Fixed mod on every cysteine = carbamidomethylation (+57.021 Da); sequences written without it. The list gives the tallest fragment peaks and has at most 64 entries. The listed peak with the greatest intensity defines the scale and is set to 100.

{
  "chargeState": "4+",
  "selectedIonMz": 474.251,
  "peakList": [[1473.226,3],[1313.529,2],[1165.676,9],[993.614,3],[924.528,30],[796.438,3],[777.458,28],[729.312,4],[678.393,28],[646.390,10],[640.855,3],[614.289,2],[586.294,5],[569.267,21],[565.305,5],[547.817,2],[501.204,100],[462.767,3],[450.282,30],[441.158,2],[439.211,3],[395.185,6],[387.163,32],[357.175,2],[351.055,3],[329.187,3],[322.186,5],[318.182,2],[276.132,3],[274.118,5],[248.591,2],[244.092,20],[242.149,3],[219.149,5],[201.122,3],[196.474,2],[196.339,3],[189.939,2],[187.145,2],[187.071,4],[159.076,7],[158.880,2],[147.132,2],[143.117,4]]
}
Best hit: RDDNIDAGLFVLDFRK (0.99)
Elemental formula: C84H132N24O26; Calculated mass: 1892.9745 Da; Share of listed intensity explained: 77%; Bond coverage: 10 of 15; Protein match: HMG box domain-containing protein (penr-1, O16487); Protein positions: 111-126; Protein's organism: Caenorhabditis elegans; Neutral mass: 1892.975 Da; Order not fixed by the main ion series: R1-D3, G8-L9, F14-K16
Explained peaks: 450.282 -> y3, 565.305 -> y4, 678.393 -> y5, 777.458 -> y6, 924.528 -> y7, 462.767 -> y7++, 547.817 -> y9++, 1165.676 -> y10, 640.855 -> y11++, 387.163 -> b3, 501.204 -> b4, 614.289 -> b5, 729.312 -> b6, 586.294 -> a5, 159.076 -> DA-CO internal, 187.071 -> DA internal, 242.149 -> AGL internal, 244.092 -> DAG internal, 318.182 -> GLF internal, 357.175 -> IDAG internal

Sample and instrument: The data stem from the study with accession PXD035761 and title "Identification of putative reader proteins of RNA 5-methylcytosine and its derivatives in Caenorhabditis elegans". Species: Caenorhabditis elegans. RNA pulldown study to find proteins that read 5-methylcytosine (m5C) and its oxidised derivatives (hm5C, hm5Cm, f5C) in C. elegans. Biotinylated RNA baits carrying modified cytosines in single-strand, double-strand and loop contexts were incubated with whole-worm lysates from gravid adults, with beads-only and unmodified-C baits as controls, in biological triplicate. Recorded for this sample: material: whole worm lysate, RNA bait pulldown; time: gravid adult; medium: NGM plates with E. coli HB101. Proteins were digested with trypsin. Recorded on Q Exactive. Where isotope peaks gave a fragment's charge, it was converted to its singly charged m/z.